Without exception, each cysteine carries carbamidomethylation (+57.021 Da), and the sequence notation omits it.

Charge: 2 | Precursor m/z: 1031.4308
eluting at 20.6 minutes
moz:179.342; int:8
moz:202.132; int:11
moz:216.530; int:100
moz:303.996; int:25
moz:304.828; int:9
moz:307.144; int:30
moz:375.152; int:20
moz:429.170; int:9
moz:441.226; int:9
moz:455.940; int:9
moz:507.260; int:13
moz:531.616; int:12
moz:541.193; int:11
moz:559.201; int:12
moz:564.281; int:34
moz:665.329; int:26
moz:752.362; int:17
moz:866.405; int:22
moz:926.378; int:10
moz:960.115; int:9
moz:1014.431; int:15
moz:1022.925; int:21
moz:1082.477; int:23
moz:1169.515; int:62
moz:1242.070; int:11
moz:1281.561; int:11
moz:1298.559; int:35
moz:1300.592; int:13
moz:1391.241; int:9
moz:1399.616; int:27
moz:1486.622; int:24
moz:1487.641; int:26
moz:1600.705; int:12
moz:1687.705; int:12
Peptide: TGTDSNSTESSENSTGSLCK (prob. 0.99)
PTMs: only the fixed ones; Chemical formula: C77H128N24O40S; Calculated monoisotopic mass: 2060.8440 Da; Explained intensity: 54%; Bond coverage: 12 of 19; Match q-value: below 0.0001; Neutral mass: 2060.847 Da; Residues the ladder does not order: T1-D4, S5-N6, S11-E12, S17-L18, C19-K20
Interpreted peaks: y2 = 307.144; b4 = 375.152; y4 = 507.260; b6-NH3 = 559.201; y5 = 564.281; y6 = 665.329; y7 = 752.362; y8 = 866.405; precursor-NH3^2+ = 1022.925; y10 = 1082.477; y11 = 1169.515; y12 = 1298.559; y13 = 1399.616; y14 = 1486.622; y16 = 1687.705

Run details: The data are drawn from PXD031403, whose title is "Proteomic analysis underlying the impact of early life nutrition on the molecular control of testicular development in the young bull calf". The sample under study is from Bos taurus. The protease here was trypsin. Fragmentation by HCD; spectra measured on Q Exactive.